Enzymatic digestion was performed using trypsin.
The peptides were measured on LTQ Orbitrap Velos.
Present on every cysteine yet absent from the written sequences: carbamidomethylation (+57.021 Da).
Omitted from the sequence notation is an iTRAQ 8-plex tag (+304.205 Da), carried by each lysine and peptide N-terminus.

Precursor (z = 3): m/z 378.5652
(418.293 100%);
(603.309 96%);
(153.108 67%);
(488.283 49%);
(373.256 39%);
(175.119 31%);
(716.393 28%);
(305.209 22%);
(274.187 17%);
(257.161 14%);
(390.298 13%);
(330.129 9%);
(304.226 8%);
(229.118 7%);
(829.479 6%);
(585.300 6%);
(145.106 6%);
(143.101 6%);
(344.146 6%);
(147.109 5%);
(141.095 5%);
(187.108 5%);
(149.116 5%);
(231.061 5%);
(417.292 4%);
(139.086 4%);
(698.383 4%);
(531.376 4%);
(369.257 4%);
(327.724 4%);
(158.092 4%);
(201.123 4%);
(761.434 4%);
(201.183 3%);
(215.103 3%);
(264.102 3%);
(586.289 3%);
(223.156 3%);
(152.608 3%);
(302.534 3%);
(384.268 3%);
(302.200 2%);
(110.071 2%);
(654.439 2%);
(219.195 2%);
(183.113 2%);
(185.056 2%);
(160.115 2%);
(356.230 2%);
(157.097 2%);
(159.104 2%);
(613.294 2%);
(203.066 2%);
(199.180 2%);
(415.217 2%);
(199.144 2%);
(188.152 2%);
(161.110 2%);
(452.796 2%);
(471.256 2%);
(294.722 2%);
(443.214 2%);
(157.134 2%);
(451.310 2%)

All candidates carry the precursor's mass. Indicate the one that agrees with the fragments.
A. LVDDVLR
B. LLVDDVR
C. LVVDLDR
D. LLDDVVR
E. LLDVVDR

LLDDVVR, option D. Matched b and y fragment ions: 3 for A, 6 for B, 3 for C, 9 for D and 6 for E.

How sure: 99%
Peak identities:
158.092,y1-NH3
175.119,y1
187.108,internal-DV-CO
199.144,internal-VV
201.123,internal-LD-CO
203.066,internal-DD-CO
215.103,internal-DV
229.118,internal-LD
231.061,internal-DD
257.161,y2-NH3
274.187,y2
330.129,internal-DDV
344.146,internal-LDD
356.230,y3-NH3
373.256,y3
390.298,a1
418.293,b1
443.214,internal-LDDV
471.256,y4-NH3
488.283,y4
531.376,b2
585.300,y5-H2O
603.309,y5
698.383,y6-H2O
716.393,y6
761.434,b4